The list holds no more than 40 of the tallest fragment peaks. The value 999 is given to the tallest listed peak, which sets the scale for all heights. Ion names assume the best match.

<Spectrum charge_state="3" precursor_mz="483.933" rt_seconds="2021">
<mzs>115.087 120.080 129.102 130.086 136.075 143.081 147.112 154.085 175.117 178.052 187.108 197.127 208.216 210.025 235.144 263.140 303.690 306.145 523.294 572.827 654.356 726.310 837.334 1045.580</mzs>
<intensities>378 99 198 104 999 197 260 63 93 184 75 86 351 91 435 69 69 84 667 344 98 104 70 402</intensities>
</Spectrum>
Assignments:
  115.09 a2
  129.10 y1-18
  130.09 y1-17
  136.08 imm Y
  143.08 b2
  147.11 y1
  187.11 internal VS
  235.14 internal YV-28
  263.14 internal YV
  306.15 b3
  523.29 y10^2
  572.83 y11^2
  654.36 y12^2
  1045.58 y10
Proposed sequence: AAYVSGPYRPAGLK 0.90
Formula: C67H104N18O18
Theoretical neutral mass: 1448.7776 Da
Bonds covered: 4 of 13
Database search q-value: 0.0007
Source protein: DNA segregation ATPase FtsK/SpoIIIE (RAM_03670, A0A9R0NRF2)
Residues: 692-705
Organism: Amycolatopsis mediterranei
Observed mass: 1448.777 Da
Residues whose order the peaks leave open: S5-L13

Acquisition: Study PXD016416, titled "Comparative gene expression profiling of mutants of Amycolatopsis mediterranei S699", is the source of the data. Taxonomy: Amycolatopsis mediterranei S699. Conditions of this sample: material: cells. Digestion of the proteins employed trypsin. The spectra were recorded on Q Exactive.